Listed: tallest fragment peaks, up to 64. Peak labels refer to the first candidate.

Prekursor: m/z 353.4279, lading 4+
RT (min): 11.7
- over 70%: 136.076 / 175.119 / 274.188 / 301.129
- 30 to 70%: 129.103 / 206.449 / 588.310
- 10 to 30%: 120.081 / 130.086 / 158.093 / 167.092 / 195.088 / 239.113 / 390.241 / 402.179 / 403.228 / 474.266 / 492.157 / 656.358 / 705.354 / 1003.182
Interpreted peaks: 175.119 = y1 | 274.188 = y2 | 403.228 = y3 | 474.266 = y4 | 588.310 = y5 | 301.129 = b2 | 402.179 = b3 | 158.093 = y1-NH3 | 167.092 = internal GH-CO | 195.088 = internal GH | 239.113 = internal HT | 136.076 = Y immonium
Candidate: YHTINGHNAEVR, probability 99%
Formula: C60H91N21O19
Monoisotopic mass: 1409.6800 Da
Explained intensity: 68%
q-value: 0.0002
Protein: Heterogeneous nuclear ribonucleoproteins A2/B1 (HNRNPA2B1, P22626)
Location: 174-185
Protein's organism: Homo sapiens
Precursor neutral mass: 1409.682 Da

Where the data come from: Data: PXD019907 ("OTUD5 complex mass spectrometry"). Sample: Homo sapiens. Nuclear extracts of stable Flag-OTUD5 Hep3B cells; anti-Flag M2 bead immunoprecipitation; LC-MS/MS on Q Exactive HF (75 min gradient). Conditions of this sample: strain: Hep3B; material: nuclear extract; genotype: stable Flag-OTUD5 overexpression; treatment: bait: Flag-OTUD5; medium: DMEM with 10% FBS; extract: anti-Flag M2 immunoprecipitation. Protease: trypsin. Measured on Q Exactive HF (HCD).